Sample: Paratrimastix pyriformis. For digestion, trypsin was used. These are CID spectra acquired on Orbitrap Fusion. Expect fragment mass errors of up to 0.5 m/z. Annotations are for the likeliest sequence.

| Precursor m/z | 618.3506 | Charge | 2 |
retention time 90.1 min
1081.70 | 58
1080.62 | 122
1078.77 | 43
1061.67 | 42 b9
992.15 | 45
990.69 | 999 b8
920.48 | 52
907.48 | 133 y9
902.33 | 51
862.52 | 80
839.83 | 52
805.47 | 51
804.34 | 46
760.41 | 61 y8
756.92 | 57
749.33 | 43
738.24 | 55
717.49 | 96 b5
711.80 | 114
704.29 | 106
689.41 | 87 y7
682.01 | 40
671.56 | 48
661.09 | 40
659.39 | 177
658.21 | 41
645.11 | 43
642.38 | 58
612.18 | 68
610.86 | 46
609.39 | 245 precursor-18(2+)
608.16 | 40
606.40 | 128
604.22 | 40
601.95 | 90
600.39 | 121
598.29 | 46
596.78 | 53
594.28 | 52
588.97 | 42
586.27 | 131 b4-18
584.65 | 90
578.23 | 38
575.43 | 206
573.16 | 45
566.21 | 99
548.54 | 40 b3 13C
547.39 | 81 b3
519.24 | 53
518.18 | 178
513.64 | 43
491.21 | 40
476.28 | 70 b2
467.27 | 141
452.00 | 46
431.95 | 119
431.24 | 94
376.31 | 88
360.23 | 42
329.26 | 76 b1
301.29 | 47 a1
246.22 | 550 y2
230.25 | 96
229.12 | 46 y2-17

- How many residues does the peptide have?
  A total of 10 residues.

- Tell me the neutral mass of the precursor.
  The m/z less the proton mass (1.00728), all multiplied by 2, is 1234.687 Da.

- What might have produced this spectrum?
  1. (tmt)-VFAGLSADAR - 99%

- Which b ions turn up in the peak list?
  b1, b2, b3, b5, b8 and b9.